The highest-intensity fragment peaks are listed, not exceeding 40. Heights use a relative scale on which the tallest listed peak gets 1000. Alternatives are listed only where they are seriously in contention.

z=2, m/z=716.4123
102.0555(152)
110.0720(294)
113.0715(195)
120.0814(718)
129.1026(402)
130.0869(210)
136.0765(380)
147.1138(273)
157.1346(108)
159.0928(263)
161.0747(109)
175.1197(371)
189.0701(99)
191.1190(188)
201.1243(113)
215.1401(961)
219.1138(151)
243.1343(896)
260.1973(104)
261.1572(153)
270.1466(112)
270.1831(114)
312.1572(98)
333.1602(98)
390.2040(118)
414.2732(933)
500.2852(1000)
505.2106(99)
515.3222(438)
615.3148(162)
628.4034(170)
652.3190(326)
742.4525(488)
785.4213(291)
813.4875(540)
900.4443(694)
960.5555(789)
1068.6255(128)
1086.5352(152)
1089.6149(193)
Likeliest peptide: TKLEFANLTPGLK
How sure: 0.80
Next best: TLKEFANLTPGLK [0.10]
Observed mass: 1430.810 Da
Annotation under the best match:
147.1138	y1 +K
260.1973	y2 +L
414.2732	y4 +PG
515.3222	y5 +T
628.4034	y6 +L
742.4525	y7 +N
813.4875	y8 +A
960.5555	y9 +F
129.1026	y1-H2O
130.0869	y1-NH3
333.1602	int(FAN)
390.2040	int(LEF)
102.0555	immonium E
120.0814	immonium F

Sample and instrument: organism=Saccharomyces cerevisiae. Sample details: material: mitochondria; genotype: wild type; method: Orbitrap Exploris 480, DDA positive mode. Digestion protease: trypsin. The peptide ions were fragmented by HCD.